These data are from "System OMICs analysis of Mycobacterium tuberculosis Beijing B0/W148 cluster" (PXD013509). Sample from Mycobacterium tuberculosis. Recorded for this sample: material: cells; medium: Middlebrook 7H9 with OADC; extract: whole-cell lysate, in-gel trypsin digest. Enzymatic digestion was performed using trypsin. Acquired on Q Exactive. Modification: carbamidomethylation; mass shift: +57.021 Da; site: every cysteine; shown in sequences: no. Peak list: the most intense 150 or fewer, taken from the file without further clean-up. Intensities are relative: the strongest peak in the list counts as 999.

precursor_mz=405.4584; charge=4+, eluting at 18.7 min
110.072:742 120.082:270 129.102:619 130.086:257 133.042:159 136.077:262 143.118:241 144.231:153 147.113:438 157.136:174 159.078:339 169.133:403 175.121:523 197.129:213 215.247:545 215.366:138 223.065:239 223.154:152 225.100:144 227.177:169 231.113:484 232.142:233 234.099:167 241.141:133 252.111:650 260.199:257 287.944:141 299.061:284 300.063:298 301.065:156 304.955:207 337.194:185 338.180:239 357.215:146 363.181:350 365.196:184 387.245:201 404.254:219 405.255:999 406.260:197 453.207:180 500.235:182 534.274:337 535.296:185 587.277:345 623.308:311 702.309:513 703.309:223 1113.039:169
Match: IGGHLKDPVDSHMGR [99%]
Formula: C68H111N23O21S
Monoisotopic mass: 1617.8046 Da
Share of listed intensity explained: 30%
Cleavages seen: 7 of 14
Protein: 3-oxoacyl-[acyl-carrier-protein] synthase 1 (kasA, P9WQD9)
Position in protein: 60-74
Precursor neutral mass: 1617.804 Da
Peak identities: 110.072 imm H; 143.118 a2; 175.121 y1; 232.142 y2; 241.141 b7^3+; 252.111 int GGH; 357.215 int LKD; 363.181 y3; 365.196 b4; 587.277 y5; 702.309 y6; 703.309 y6 isotope